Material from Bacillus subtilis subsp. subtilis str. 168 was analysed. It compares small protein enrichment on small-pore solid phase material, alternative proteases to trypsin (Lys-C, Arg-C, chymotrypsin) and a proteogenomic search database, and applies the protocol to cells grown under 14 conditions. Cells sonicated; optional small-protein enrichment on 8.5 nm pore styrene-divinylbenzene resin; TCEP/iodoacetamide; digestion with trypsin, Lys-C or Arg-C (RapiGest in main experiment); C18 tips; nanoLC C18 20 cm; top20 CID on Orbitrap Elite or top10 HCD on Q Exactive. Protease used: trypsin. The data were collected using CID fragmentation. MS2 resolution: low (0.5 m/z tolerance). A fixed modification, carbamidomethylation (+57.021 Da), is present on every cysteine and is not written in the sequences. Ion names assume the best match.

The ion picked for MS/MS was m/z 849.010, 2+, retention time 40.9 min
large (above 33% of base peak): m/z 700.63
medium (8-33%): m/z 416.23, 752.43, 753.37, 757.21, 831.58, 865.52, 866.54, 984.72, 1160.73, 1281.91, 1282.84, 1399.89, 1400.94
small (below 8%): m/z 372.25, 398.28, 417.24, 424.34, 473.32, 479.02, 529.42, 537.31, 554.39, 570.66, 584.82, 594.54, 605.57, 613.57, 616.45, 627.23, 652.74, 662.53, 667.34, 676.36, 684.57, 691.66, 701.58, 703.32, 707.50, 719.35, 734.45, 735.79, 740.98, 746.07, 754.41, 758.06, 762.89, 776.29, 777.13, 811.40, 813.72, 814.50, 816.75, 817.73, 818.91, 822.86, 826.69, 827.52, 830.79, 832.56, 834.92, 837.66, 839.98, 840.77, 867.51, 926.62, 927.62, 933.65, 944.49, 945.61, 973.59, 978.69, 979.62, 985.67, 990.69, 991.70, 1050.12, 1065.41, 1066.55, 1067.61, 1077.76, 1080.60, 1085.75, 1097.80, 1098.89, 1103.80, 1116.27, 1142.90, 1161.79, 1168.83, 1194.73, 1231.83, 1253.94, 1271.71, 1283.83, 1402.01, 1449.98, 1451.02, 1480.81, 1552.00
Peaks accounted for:
mz,ion
398.28,y4-H2O
416.23,y4
417.24,y4 iso1
529.42,y5
537.31,b6
594.54,b7
616.45,y12++
676.36,y6
700.63,y14++
707.50,b8
757.21,y15++
813.72,y16++
832.56,y7
837.66,a10
865.52,b10
933.65,y8
990.69,y9
1103.80,y10
1160.73,y11
1161.79,y11 iso1
1231.83,y12
1253.94,a13
1281.91,b13
1282.84,b13 iso1
1399.89,y14
1400.94,y14 iso1
1449.98,b15
1451.02,b15 iso1
Peptide matches:
1. AIIPAAGLGTRFLPATK [0.99]
PTMs: none; Calculated monoisotopic mass: 1696.0036 Da; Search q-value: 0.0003; From protein: UTP--glucose-1-phosphate uridylyltransferase (gtaB, Q05852)